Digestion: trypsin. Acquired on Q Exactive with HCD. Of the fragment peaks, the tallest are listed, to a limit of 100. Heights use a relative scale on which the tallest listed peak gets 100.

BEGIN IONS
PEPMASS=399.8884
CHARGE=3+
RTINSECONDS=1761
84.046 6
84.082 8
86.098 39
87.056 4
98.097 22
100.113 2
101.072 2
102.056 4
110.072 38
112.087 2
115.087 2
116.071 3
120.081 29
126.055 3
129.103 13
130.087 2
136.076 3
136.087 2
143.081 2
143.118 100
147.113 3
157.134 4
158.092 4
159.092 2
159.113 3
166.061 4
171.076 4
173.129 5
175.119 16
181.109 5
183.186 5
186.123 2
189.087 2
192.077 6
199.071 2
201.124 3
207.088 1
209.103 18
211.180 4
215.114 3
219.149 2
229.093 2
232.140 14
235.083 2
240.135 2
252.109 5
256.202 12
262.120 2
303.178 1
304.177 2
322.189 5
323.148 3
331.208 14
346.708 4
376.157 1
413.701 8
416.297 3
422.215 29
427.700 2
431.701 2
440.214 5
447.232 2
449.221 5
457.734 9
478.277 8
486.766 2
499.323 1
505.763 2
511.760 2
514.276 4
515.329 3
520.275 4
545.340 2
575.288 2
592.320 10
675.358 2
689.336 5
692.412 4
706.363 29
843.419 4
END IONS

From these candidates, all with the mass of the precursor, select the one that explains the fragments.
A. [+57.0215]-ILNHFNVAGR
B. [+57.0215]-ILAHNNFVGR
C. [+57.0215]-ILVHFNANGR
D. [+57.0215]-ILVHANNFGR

Best fit: B

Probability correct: 0.90
Fragment assignments: 86.098 -> imm(L/I), 87.056 -> imm(N), 110.072 -> imm(H), 112.087 -> imm(R-NH3), 120.081 -> imm(F), 143.118 -> a1+, 158.092 -> y1-NH3+, 175.119 -> y1+, 181.109 -> internal AH-CO, 209.103 -> internal AH, 215.114 -> y2-NH3+, 229.093 -> internal NN, 232.140 -> y2+, 252.109 -> internal HN, 256.202 -> a2+, 262.120 -> internal NF, 322.189 -> internal LAH, 323.148 -> internal AHN, 331.208 -> y3+, 413.701 -> y7-NH3++, 422.215 -> y7++, 449.221 -> y8-NH3++, 457.734 -> y8++, 478.277 -> y4+, 505.763 -> y9-NH3++, 514.276 -> y9++, 575.288 -> y5-NH3+, 592.320 -> y5+, 689.336 -> y6-NH3+, 706.363 -> y6+, 843.419 -> y7+